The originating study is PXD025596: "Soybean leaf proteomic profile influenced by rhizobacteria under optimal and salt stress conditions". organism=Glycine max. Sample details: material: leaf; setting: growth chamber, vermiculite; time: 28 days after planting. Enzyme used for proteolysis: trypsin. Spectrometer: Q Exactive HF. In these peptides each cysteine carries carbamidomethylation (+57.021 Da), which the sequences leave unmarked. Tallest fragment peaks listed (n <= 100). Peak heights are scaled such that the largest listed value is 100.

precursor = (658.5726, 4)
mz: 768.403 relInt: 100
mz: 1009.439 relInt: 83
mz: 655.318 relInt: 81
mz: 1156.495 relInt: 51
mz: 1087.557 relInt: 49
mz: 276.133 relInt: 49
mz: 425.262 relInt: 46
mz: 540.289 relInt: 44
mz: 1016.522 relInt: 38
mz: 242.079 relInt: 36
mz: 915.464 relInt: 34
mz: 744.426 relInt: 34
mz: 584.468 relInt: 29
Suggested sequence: FQPGYDHLYYFIATFIDDHIR
Probability correct: 90%
PTMs: none; Chemical formula: C127H171N29O33; Calculated mass: 2630.2594 Da; Explained intensity: 66%; Bond coverage: 8 of 20; Observed mass: 2630.261 Da; Residues whose order the peaks leave open: F1-Q2, P3-I12, H19-R21
Ions assigned: y(3) 425.262, y(4) 540.289, y(5) 655.318, y(6) 768.403, y(7) 915.464, y(8) 1016.522, y(9) 1087.557, b(2) 276.133